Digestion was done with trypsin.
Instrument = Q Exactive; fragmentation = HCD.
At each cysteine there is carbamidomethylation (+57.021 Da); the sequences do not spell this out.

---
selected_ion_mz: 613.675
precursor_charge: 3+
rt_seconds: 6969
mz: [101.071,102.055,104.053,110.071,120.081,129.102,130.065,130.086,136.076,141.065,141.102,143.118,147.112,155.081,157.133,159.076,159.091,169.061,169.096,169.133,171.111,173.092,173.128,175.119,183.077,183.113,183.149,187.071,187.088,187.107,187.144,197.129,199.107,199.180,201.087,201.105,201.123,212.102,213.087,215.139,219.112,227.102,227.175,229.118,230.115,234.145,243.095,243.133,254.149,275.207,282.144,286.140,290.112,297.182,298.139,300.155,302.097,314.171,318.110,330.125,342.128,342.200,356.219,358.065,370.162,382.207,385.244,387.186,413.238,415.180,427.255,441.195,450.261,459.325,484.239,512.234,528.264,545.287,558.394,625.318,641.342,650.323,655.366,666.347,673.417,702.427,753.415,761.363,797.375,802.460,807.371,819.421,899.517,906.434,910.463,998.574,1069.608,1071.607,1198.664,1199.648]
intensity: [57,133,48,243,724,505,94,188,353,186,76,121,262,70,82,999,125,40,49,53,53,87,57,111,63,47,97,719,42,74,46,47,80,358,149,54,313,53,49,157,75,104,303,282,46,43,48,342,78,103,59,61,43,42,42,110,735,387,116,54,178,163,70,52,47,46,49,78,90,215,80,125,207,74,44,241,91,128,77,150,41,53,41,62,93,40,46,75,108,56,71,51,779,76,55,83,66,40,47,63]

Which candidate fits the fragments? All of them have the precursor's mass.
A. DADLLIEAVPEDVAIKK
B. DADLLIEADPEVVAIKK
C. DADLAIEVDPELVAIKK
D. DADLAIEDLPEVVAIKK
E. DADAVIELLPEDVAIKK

Option A: DADLLIEAVPEDVAIKK. Matched b and y ions stand at 16 for A, 12 for B, 7 for C, 7 for D and 10 for E.

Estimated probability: 99%
Interpreted peaks: {"147.112": "y1", "275.207": "y2", "459.325": "y4", "558.394": "y5", "673.417": "y6", "802.460": "y7", "899.517": "y8", "450.261": "y8 2+", "998.574": "y9", "1069.608": "y10", "1198.664": "y11", "187.071": "b2", "302.097": "b3", "415.180": "b4", "528.264": "b5", "641.342": "b6", "129.102": "y1-H2O", "130.086": "y1-NH3", "169.061": "b2-H2O", "159.076": "a2", "387.186": "a4", "286.140": "int DVA", "300.155": "int ADL", "314.171": "int IEA", "342.128": "int PED", "342.200": "int DLL", "356.219": "int LIE", "413.238": "int ADLL", "427.255": "int LIEA", "441.195": "int VPED", "512.234": "int PEDVA", "625.318": "int PEDVAI", "102.055": "immonium E"}